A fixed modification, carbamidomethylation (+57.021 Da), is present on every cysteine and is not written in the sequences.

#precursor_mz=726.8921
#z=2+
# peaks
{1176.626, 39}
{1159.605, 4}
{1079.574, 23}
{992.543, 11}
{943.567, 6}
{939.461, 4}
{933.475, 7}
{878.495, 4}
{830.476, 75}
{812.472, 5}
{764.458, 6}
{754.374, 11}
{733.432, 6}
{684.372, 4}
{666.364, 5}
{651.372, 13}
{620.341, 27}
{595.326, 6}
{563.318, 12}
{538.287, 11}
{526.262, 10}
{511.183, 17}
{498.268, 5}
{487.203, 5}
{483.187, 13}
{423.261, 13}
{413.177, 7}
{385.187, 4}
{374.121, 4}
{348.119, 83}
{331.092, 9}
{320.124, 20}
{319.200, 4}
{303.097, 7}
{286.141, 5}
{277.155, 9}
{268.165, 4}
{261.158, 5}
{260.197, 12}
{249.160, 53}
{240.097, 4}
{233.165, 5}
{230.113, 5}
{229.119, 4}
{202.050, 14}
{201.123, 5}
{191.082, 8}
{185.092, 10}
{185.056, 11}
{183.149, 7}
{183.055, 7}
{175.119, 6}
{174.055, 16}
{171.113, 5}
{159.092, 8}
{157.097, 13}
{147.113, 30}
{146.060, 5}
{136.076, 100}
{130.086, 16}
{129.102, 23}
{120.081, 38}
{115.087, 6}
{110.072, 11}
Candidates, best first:
  IYPSNNLLDYLK | 99%
Modifications: none | Calculated mass: 1451.7660 Da | Mass error: +2.5 ppm | Share of listed intensity explained: 42% | Precursor neutral mass: 1451.770 Da | Order not fixed by the main ion series: I1-Y2
Identified fragments: 129.102 [y1-18]; 130.086 [y1-17]; 136.076 [immonium Y]; 147.113 [y1]; 249.160 [a2]; 260.197 [y2]; 277.155 [b2]; 413.177 [internal PSNN]; 423.261 [y3]; 526.262 [internal PSNNL]; 538.287 [y4]; 651.372 [y5]; 764.458 [y6]; 878.495 [y7]; 992.543 [y8]; 1079.574 [y9]; 1159.605 [y10-17]; 1176.626 [y10]

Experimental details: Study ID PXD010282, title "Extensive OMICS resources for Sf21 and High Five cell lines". Organisms in this study: Spodoptera frugiperda and Trichoplusia ni. Recorded for this sample: strain: Sf21; material: cells; extract: tryptic peptides, high pH reversed-phase prefractionated; method: MaxQuant Andromeda peak list, HCD FTMS. The digest was prepared with trypsin. Processing: isotope clusters collapsed and converted to charge 1; other peaks left as measured.